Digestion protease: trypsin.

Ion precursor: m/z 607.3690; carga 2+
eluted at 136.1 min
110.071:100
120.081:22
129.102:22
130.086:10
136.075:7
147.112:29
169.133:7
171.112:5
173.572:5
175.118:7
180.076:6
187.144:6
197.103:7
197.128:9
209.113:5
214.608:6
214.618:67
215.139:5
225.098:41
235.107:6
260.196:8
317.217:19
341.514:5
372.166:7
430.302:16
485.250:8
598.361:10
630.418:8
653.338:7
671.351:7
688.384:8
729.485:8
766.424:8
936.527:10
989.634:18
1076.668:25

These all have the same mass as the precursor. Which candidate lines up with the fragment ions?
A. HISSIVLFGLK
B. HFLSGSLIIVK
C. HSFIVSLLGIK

Candidate C.

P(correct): 0.99
Matched peaks:
ion	m/z
immonium H	110.071
b2	225.098
y1	147.112
y10	1076.668
immonium F	120.081
y1-H2O	129.102
y3	317.217
y9	989.634
y4	430.302
p-H2O++	598.361
b9-H2O	936.527
y1-NH3	130.086
b7-H2O	766.424
b4	485.250
y6	630.418
y2	260.196
y7	729.485
b3	372.166
b6-H2O	653.338
a2	197.103
b6	671.351
int SF	235.107
int LG	171.112